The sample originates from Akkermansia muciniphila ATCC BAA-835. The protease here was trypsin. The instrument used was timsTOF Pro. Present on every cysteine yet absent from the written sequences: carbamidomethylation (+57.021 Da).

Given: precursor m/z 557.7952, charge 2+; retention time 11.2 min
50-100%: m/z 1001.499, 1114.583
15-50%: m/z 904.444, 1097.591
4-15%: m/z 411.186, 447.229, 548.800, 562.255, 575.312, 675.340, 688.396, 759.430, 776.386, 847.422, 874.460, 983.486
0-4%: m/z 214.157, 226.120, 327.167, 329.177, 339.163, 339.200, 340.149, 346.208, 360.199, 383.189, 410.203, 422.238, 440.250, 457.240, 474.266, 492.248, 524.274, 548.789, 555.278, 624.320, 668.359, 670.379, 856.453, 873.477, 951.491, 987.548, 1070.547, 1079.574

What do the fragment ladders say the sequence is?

Taking the precursor at m/z 557.7952 with its charge of 2+, we get a neutral mass of 1113.576 Da.

The y-ion series, read from the C-terminus, with a start of 19.018 (water plus a proton):
y(n) 360.199: +341.181 = a gap of unknown composition
y(n) 447.229: +87.030 = S
y(n) 562.255: +115.026 = D
y(n) 675.340: +113.085 = L/I
y(n) 776.386: +101.046 = T
y(n) 847.422: +71.036 = A
y(n) 904.444: +57.022 = G
y(n) 1001.499: +97.055 = P
Mass difference, last y ion to MH+: 113.08 = L/I

The b ladder begins at 1.007 (a proton) and is read from the N-terminus:
b(n) 339.200: +338.193 = a gap of unknown composition
b(n) 440.250: +101.050 = T
b(n) 668.359: +228.109 = a gap consistent with D + L/I, or E + V, or M + P

Putting the steps together: LPGATLDS<341.181>. This is not a full sequence. L stands for leucine or isoleucine, which have the same mass.

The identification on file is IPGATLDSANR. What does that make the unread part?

341.181 Da is ANR, whose residues add up to 341.181.
The whole peptide comes to 1113.578 Da, against 1113.576 measured.

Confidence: secure, 99%
What each peak is: 360.20: y(3), 447.23: y(4), 562.26: y(5), 675.34: y(6), 776.39: y(7), 847.42: y(8), 904.44: y(9), 1001.50: y(10), 339.20: b(4), 440.25: b(5), 668.36: b(7), 983.49: y(10)-H2O, 492.25: y(10)-H2O^2, 422.24: b(5)-H2O, 548.79: precursor-H2O^2, 1114.58: precursor, 327.17: PGAT internal, 555.28: PGATLD internal
Looks chimeric with: QLNALTQQAK, charge 2, m/z 557.81; its peaks: 346.21: y(3), 474.27: y(4), 575.31: y(5), 688.40: y(6), 759.43: y(7), 873.48: y(8)